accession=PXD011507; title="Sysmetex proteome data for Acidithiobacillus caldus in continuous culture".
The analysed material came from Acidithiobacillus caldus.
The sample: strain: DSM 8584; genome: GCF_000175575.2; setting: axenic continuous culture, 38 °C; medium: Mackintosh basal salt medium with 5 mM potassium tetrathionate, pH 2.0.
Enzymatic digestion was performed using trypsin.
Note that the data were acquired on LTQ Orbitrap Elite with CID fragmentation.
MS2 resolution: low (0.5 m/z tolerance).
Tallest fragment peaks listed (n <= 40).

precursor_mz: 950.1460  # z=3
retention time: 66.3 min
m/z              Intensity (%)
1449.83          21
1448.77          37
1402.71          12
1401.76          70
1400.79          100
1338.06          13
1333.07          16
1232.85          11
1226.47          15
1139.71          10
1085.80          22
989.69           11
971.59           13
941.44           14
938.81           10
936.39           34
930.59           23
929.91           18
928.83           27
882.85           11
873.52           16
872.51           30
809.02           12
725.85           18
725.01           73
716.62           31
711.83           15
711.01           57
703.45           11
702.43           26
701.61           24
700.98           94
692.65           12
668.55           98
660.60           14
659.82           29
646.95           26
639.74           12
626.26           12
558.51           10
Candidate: (+43.01)-QLLDHAAEHGYGIPAFNVNNLEQVR (0.30)
Annotation:
872.51 y7
971.59 y8
1085.80 y9
1232.85 y10
1400.79 y12
700.98 y12(2+)
1226.47 y22(2+)
558.51 b10(2+)
639.74 b11(2+)
668.55 b12(2+)
1448.77 b13
725.01 b13(2+)
809.02 b15(2+)
882.85 b16(2+)
1338.06 b24(2+)
930.59 b17-H2O(2+)
873.52 y7 13C
1401.76 y12 13C
1449.83 b13 13C